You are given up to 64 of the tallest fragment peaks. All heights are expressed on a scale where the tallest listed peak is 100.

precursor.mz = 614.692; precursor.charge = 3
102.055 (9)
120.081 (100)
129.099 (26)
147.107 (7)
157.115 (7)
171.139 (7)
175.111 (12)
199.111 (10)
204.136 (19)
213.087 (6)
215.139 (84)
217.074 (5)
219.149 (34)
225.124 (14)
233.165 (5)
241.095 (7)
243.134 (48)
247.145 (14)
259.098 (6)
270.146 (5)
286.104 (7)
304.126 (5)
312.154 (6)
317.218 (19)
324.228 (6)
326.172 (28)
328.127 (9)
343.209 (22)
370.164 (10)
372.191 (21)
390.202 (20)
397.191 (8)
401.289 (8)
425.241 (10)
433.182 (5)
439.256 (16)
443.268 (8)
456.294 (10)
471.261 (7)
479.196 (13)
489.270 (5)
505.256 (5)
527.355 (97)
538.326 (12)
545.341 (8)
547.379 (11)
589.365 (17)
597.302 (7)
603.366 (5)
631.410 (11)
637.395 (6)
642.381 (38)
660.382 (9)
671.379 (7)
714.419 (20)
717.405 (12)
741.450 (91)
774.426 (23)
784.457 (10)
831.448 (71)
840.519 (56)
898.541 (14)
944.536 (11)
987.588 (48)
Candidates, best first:
* FKPDIIIAIGGGGFIPAR (0.65)
* FKPDLIIAIGGGGFIPAR (0.30)
I/L variants: identical fragment masses.
Observed mass: 1841.054 Da
Matched peaks for the first candidate: {"immonium F": 120.081, "int PDI": 326.172, "y3": 343.209, "int PDII": 439.256, "y4": 456.294, "y5": 603.366, "y6": 660.382, "b6": 714.419, "y7": 717.405, "y8": 774.426, "y9": 831.448, "b8": 898.541, "y10": 944.536}

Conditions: Protease for the digest: trypsin.